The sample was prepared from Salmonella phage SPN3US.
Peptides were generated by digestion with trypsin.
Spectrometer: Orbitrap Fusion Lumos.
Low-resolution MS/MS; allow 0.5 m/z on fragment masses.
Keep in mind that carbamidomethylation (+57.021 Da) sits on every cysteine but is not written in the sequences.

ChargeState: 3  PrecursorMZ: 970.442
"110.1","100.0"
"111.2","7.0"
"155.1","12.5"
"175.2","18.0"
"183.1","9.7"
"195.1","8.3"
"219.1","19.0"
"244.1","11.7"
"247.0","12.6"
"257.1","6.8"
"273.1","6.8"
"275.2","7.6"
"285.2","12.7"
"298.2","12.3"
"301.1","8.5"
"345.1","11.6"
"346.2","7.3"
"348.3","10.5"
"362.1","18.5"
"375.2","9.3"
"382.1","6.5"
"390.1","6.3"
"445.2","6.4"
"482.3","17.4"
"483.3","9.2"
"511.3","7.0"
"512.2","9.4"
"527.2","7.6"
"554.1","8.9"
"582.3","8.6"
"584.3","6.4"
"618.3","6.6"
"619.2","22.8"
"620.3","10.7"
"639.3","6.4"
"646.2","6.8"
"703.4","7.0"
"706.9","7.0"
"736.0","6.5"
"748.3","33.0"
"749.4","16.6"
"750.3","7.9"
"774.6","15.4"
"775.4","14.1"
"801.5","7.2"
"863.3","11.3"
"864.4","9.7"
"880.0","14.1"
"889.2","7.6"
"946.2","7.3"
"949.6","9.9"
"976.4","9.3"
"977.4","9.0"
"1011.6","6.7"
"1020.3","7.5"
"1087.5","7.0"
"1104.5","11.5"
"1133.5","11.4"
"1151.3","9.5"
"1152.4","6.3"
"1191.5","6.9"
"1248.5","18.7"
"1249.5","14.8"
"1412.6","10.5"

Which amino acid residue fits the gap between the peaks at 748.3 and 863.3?
The two peaks differ by 115.0; this matches aspartate (D), residue mass 115.0.

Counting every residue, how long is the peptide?
Length: 24 residues.

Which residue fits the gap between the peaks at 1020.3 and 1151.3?
Peak-to-peak difference 131.0; matches methionine (M), residue mass 131.0.

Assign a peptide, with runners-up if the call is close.
* M(+15.99)VDFHGWMMPLHYGSQLDEHHAVR 99%

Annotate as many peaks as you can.
y(1) at 175.2; y(3) at 345.1; y(4) at 482.3; y(5) at 619.2; y(6) at 748.3; y(6)^2+ at 375.2; y(7) at 863.3; y(8) at 976.4; y(9) at 1104.5; y(10) at 1191.5; y(15)^2+ at 880.0; b(2) at 247.0; b(3) at 362.1; b(5) at 646.2; b(6) at 703.4; b(7) at 889.2; b(7)^2+ at 445.2; b(8) at 1020.3; b(9) at 1151.3; y(2)-NH3 at 257.1; y(9)-NH3 at 1087.5; b(9)-H2O at 1133.5; a(5) at 618.3; b(10) or y(11) at 1248.5; H immonium at 110.1; y(5) isotope at 620.3; y(6) isotope at 749.4; b(9) isotope at 1152.4

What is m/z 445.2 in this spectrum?
Ion b(7)^2+ is the peak at m/z 445.2: the first 7 residues (MVDFHGW), charge 2+.

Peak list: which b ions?
b2, b3, b5, b6, b7, b8 and b9.